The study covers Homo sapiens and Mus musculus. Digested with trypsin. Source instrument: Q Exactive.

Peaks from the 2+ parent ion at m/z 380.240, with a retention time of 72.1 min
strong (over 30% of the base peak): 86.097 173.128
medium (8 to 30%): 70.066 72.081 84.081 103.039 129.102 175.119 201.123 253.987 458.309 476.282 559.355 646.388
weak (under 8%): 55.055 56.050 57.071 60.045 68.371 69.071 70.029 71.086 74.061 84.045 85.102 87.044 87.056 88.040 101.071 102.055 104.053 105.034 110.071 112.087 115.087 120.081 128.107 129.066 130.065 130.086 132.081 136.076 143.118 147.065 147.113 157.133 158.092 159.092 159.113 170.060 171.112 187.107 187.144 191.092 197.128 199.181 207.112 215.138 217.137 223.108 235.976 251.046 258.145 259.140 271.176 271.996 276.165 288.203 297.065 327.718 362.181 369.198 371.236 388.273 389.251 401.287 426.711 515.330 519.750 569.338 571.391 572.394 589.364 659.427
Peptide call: LGISLTR (confidence 0.95)
Mods: none
Chemical formula: C33H62N10O10
Share of listed intensity explained: 36%
Bonds covered: 6 of 6
Observed mass: 758.465 Da
Peak assignments: {"Imm-L/I": 86.097, "y4": 476.282, "y1": 175.119, "y6": 646.388, "Imm-T": 74.061, "b2": 171.112, "Imm-S": 60.045, "a2": 143.118, "y5": 589.364, "y3": 389.251, "Imm-R-17": 112.087, "y2-17": 259.140, "y1-17": 158.092, "y2": 276.165, "int(GIS)": 258.145}